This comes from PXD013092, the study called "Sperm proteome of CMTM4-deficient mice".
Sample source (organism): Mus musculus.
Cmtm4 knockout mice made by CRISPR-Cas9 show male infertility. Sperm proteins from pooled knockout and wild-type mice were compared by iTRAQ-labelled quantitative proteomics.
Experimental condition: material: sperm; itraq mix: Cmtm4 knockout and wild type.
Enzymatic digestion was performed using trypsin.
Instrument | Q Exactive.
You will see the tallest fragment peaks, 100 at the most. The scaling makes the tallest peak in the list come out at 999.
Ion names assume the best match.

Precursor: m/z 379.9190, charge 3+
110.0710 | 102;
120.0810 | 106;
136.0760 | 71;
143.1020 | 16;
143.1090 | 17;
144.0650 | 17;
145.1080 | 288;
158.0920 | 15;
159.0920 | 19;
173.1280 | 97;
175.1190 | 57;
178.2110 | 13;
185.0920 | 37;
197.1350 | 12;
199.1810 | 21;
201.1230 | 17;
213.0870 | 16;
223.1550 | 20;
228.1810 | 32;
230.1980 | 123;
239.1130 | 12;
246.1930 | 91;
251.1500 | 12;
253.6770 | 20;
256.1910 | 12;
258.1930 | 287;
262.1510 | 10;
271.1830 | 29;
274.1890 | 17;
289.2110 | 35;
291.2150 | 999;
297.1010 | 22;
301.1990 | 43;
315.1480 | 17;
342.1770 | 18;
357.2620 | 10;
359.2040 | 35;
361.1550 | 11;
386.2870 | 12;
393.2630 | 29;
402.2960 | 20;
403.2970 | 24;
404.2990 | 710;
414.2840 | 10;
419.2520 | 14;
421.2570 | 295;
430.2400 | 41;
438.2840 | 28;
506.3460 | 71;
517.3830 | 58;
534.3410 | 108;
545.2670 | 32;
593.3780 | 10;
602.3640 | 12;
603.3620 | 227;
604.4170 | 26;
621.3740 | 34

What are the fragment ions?
y1 (291.2150); y2 (404.2990); y3 (517.3830); y4 (604.4170); b1 (258.1930); b2 (421.2570); b3 (534.3410); b4 (621.3740); y1-NH3 (274.1890); y2-H2O (386.2870); b4-H2O (603.3620); a1 (230.1980); a2 (393.2630); a3 (506.3460); a4 (593.3780); int. IS-CO (173.1280); int. IS (201.1230); Y immonium (136.0760); cleaved tag (145.1080)

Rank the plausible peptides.
(+144.10)-IYISLLK(+144.10), confident